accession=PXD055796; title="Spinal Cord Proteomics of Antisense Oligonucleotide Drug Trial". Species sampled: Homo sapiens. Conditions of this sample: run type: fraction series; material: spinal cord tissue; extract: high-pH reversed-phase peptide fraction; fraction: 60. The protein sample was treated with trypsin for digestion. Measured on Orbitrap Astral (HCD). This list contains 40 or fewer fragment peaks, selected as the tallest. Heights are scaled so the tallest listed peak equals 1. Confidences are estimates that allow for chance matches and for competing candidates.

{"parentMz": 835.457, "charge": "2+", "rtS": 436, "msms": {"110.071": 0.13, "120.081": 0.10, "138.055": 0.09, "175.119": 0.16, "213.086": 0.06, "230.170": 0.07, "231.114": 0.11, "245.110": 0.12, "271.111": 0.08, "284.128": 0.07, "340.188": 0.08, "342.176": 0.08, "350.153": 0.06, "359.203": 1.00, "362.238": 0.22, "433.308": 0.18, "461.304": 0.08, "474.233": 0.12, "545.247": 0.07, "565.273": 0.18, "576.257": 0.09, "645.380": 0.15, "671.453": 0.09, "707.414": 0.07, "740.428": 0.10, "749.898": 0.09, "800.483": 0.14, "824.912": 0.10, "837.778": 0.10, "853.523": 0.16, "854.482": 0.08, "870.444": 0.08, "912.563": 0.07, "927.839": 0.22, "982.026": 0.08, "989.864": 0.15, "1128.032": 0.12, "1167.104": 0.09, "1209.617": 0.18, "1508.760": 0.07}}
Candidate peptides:
- [+304.2071]-GVPIEIAPDDPSR, 99%
Molecular formula: C67[13C]7H121N17[15N]2O24
Theoretical neutral mass: 1668.9007 Da
Backbone bonds with an ion: 7 of 12
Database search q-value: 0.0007
Peptide ends: one end was not made by the enzyme
Order not fixed by the main ion series: P3-I4, I6-D9, P11-S12
Peaks accounted for: 175.12 (y1), 213.09 (internal PD), 284.13 (internal APD), 340.19 (internal PIE), 342.18 (y3-NH3), 359.20 (y3), 362.24 (b1), 433.31 (a2), 461.30 (b2), 474.23 (y4), 671.45 (b4), 800.48 (b5), 870.44 (y8), 1209.62 (y11)